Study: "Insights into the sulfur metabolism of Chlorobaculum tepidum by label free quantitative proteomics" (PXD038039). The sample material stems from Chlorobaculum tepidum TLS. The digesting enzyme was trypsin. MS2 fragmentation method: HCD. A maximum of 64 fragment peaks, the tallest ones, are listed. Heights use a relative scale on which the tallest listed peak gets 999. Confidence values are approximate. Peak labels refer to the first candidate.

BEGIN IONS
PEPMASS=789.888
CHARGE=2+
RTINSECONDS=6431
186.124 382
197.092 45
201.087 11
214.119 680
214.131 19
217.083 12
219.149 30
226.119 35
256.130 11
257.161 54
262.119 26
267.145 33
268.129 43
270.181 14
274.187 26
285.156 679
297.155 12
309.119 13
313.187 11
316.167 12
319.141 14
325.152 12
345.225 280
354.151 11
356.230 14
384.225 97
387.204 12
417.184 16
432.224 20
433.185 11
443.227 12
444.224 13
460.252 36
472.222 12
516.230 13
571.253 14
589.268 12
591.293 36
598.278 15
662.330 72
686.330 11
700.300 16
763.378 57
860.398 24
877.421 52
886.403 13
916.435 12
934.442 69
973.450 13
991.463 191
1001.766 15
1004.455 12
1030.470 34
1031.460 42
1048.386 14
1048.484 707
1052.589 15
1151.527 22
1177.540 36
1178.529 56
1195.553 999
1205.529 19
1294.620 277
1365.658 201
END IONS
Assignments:
a2+ 186.12
b2-NH3+ 197.09
b2+ 214.12
a3+ 257.16
internal-FGG 262.12
b3-H2O+ 267.15
b3-NH3+ 268.13
internal-VAV 270.18
y2+ 274.19
b3+ 285.16
internal-FGGG 319.14
y3+ 345.23
a4+ 356.23
b4+ 384.23
internal-MDAV 417.18
y4-NH3+ 443.23
y4+ 460.25
y11-NH3++ 516.23
y5+ 591.29
y12++ 598.28
y6+ 662.33
y7+ 763.38
y8-NH3+ 860.40
y8+ 877.42
y9-H2O+ 916.44
y9+ 934.44
y10-H2O+ 973.45
y10+ 991.46
y11-H2O+ 1030.47
y11-NH3+ 1031.46
y11+ 1048.48
y12-H2O+ 1177.54
y12-NH3+ 1178.53
y12+ 1195.55
y13+ 1294.62
y14+ 1365.66
Leading candidate: NVAVFGGGNTAMDAVR [very strong]
Mods: none
Share of listed intensity explained: 93%
From protein: Glutamate synthase, small subunit (gltD-1, Q8KF59)
Protein positions: 284-299
Organism: Chlorobaculum tepidum
Precursor neutral mass: 1577.761 Da
Order not shown by the fragments: N1-V2, V15-R16